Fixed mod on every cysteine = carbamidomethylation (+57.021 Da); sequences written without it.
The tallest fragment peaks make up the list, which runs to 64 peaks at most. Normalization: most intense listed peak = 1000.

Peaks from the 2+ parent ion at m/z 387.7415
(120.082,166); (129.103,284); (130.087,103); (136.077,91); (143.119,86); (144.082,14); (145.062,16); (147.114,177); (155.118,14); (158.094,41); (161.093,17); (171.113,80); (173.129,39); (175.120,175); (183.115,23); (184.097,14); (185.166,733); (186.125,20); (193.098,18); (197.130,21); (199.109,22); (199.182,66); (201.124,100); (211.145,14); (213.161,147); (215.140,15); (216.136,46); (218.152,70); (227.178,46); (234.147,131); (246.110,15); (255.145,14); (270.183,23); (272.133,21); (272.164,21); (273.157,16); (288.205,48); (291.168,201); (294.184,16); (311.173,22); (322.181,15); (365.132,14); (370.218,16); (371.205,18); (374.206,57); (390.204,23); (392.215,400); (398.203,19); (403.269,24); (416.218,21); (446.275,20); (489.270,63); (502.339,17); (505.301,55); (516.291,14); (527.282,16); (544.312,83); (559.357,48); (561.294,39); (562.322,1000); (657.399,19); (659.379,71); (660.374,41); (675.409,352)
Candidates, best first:
1. VLGITGSK (0.99)
Molecular formula: C34H63N9O11
Precursor error: +4.8 ppm
Share of listed intensity explained: 72%
Bond coverage: 7 of 7
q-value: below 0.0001
Peak annotations:
129.103	y1-H2O+
130.087	y1-NH3+
143.119	internal LG-CO
145.062	internal GS
147.114	y1+
171.113	internal LG
185.166	a2+
197.130	internal IT-H2O
213.161	b2+
215.140	internal IT
216.136	y2-H2O+
234.147	y2+
246.110	internal TGS
270.183	b3+
272.164	internal GIT
273.157	y3-H2O+
291.168	y3+
374.206	y4-H2O+
392.215	y4+
505.301	y5+
544.312	y6-H2O+
562.322	y6+
657.399	y7-H2O+
675.409	y7+

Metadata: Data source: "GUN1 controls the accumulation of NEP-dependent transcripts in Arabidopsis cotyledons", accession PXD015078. The sample analysed here came from Arabidopsis thaliana. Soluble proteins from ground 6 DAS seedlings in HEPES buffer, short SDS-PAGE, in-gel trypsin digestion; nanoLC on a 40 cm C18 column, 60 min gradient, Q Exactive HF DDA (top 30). Conditions of this sample: strain: Col-0; genotype: wild type; material: seedlings (cotyledons); treatment: lincomycin; time: 6 days after sowing; extract: soluble protein fraction. Proteolysis: trypsin.